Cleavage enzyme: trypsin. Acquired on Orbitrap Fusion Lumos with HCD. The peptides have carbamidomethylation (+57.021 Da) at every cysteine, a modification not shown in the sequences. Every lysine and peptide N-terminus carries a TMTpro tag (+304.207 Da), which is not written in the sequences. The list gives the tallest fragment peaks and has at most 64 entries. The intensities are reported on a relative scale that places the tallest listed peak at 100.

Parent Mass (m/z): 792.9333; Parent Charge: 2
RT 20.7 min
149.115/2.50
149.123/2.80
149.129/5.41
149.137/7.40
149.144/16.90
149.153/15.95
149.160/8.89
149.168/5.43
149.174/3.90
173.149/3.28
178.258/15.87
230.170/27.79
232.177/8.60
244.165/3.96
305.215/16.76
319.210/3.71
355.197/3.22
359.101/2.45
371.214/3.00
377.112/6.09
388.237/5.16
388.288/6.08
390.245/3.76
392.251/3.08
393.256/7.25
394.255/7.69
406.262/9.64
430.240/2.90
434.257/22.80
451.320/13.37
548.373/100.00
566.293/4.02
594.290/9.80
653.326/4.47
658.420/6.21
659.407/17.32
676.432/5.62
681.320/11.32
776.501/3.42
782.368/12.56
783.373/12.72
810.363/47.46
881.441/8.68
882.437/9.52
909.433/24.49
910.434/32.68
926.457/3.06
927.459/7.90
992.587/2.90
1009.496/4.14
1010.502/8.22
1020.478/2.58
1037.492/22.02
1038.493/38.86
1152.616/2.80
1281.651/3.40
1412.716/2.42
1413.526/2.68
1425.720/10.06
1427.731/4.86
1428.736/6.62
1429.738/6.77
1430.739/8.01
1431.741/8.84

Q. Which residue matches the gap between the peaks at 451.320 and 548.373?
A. Subtraction gives 97.053, which matches the residue mass of proline (P) (97.053).

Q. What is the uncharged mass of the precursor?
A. Mass (neutral) 1583.852 Da, computed as (m/z − 1.00728) × 2.

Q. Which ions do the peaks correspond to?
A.
mz,ion
305.22,tag ion
359.10,int(CSE-H2O)
377.11,int(CSE)
406.26,a1
434.26,b1
451.32,y1
548.37,y2
566.29,a2
594.29,b2
653.33,a3
658.42,y3-H2O
659.41,y3-NH3
676.43,y3
681.32,b3
782.37,a4
783.37,a4 iso1
810.36,b4
881.44,a5
882.44,a5 iso1
909.43,b5
1009.50,a6
1037.49,b6

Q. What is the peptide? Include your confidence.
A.
- ECSEVQPK	firm

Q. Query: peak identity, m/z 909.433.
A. The peak at m/z 909.433 is b5: the first 5 residues (ECSEV), charge 1+.

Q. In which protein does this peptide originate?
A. NADH dehydrogenase [ubiquinone] 1 alpha subcomplex subunit 2 (Ndufa2, Q9CQ75), residues 57 to 64.